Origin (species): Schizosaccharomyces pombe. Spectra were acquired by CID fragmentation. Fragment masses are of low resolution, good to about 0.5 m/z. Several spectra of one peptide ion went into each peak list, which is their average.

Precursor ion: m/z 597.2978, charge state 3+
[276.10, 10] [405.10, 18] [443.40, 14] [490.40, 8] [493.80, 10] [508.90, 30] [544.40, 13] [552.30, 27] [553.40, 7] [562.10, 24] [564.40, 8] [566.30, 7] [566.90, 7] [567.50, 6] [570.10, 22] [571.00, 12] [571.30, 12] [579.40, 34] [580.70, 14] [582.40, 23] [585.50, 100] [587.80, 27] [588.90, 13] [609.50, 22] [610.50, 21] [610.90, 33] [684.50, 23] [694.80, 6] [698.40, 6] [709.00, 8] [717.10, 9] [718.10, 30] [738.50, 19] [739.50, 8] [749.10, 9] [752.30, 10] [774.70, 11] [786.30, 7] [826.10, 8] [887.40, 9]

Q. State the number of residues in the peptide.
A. It has 15 residues.

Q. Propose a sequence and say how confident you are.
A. {"ELLPHITTM(+15.99)EGFETR": "99%"}

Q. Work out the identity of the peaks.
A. 276.10 y2+; 405.10 y3+; 552.30 y4+; 609.50 y5+; 738.50 y6+; 443.40 y7++; 493.80 y8++; 544.40 y9++; 718.10 y12++; 774.70 y13++; 582.40 b10-H2O++; 610.90 b11-H2O++; 684.50 b12-H2O++; 749.10 b13-H2O++; 553.40 y4+ 13C; 739.50 y6+ 13C

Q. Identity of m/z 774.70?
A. It is y13++ at m/z 774.70: the last 13 residues (LPHITTMEGFETR), charge 2+.

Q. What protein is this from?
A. DNA-directed RNA polymerase II subunit RPB2 (rpb2, Q02061), residues 345 to 359.